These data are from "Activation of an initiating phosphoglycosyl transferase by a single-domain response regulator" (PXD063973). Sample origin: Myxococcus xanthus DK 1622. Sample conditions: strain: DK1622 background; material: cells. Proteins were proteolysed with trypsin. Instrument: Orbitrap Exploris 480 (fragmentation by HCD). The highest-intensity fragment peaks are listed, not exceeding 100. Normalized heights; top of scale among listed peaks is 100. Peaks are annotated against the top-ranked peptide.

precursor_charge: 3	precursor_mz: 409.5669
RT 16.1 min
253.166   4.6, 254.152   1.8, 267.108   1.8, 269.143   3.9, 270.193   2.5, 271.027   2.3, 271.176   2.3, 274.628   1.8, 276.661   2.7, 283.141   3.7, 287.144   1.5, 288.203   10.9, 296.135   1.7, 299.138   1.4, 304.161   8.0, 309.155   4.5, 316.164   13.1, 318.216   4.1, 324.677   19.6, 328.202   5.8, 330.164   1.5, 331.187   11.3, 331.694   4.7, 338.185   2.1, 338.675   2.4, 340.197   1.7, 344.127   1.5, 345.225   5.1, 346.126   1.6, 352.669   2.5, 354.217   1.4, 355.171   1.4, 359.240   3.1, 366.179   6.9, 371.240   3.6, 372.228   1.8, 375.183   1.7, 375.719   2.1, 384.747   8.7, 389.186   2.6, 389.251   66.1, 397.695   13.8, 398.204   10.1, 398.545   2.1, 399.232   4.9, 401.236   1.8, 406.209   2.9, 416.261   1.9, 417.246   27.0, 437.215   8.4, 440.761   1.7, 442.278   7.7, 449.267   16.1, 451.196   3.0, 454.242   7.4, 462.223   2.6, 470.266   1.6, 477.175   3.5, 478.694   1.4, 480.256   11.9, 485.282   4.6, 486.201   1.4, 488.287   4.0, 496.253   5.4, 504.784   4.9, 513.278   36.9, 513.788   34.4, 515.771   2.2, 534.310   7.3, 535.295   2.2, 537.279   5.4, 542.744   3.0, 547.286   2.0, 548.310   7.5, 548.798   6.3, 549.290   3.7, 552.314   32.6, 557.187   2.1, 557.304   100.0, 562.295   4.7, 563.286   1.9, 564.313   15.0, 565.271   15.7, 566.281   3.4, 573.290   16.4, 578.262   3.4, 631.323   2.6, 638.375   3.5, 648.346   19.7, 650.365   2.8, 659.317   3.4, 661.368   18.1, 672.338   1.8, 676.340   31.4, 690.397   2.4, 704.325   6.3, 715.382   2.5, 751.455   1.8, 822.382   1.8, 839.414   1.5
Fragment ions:
288.20 → y2 +LR
345.23 → y3 +G
442.28 → y4 +P
328.20 → y6++ +GR
384.75 → y7++ +L
449.27 → y8++ +E
513.79 → y9++ +E
557.30 → y10++ +S
330.16 → b3 +LSE
270.19 → y2-H2O
271.18 → y2-NH3
638.38 → y6-NH3
751.46 → y7-NH3
504.78 → y9-H2O++
346.13 → internal SEE
Leading candidate: LSEELGRPGLR (0.99)
PTMs: none; Molecular formula: C52H91N17O17; Error: +0.8 ppm; Species: Myxococcus xanthus
Probably mixed in: VHEAQPFLER [z=3] - y2 304.16, b3 366.18, y3 417.25, b4 437.22, y4 564.31, b5 565.27, y5 661.37